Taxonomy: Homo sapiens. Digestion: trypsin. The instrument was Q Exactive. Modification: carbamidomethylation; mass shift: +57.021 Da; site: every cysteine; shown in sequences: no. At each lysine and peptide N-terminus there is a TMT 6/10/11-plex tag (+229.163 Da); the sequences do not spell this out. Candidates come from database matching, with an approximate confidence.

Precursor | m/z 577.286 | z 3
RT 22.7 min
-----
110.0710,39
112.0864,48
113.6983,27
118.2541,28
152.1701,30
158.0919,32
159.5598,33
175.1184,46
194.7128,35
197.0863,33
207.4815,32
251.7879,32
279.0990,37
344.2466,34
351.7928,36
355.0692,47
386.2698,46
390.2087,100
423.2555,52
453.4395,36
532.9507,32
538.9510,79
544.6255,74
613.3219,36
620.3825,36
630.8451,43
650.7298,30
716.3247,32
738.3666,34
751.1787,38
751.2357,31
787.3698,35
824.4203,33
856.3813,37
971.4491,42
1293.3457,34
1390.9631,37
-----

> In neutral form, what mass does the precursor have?
The value is 1728.836 Da, the product of (m/z − 1.00728) and 3.

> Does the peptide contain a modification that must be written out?
Yes, it bears phosphorylation on S5.

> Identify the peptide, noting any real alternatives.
{"RHRPS(+79.97)AGGPDSAGR": 0.99}

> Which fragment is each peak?
imm H: 110.0710
imm R-17: 112.0864
y(1)-17: 158.0919
y(1): 175.1184
b(1): 386.2698
y(4): 390.2087
b(5)-98^2+: 423.2555
prec-98^3+: 544.6255
y(8): 716.3247
y(9): 787.3698
y(10)-98: 856.3813

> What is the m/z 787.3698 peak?
Identity of m/z 787.3698: y(9) - the last 9 residues (AGGPDSAGR), charge 1+.

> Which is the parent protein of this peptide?
1-phosphatidylinositol 4,5-bisphosphate phosphodiesterase beta-3 (PLCB3, Q01970), residues 470 to 483.